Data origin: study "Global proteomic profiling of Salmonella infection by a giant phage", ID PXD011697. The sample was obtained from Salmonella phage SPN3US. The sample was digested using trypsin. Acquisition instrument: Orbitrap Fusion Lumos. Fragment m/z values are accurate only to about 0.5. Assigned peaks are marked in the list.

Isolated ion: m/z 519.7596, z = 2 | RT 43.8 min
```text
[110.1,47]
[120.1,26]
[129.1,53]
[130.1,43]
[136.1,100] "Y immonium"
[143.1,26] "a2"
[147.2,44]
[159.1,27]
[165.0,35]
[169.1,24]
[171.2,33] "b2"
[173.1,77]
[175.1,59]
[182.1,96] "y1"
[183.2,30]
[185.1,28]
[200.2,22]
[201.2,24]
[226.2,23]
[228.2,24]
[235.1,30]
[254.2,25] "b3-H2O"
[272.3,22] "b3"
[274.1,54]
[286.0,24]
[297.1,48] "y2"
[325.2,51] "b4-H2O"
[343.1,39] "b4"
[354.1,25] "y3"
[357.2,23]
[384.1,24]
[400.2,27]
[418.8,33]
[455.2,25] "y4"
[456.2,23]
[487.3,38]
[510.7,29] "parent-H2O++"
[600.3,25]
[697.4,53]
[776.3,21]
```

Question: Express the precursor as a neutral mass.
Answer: Subtract 1.00728 from the m/z and multiply the result by 2: 1037.505 Da.

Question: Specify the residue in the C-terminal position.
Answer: It is tyrosine (Y).

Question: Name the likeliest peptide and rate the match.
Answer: VATAIGATGDY, 99%

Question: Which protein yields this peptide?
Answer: Uncharacterized protein (SPN3US_0115, G5DEK8), residues 222 to 232.

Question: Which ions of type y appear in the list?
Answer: y1, y2, y3 and y4.

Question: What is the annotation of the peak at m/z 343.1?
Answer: The identity of the m/z 343.1 peak is b4: the first 4 residues (VATA), charge 1+.

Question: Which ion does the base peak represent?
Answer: At m/z 136.1: Y immonium, corresponding to the immonium ion of tyrosine.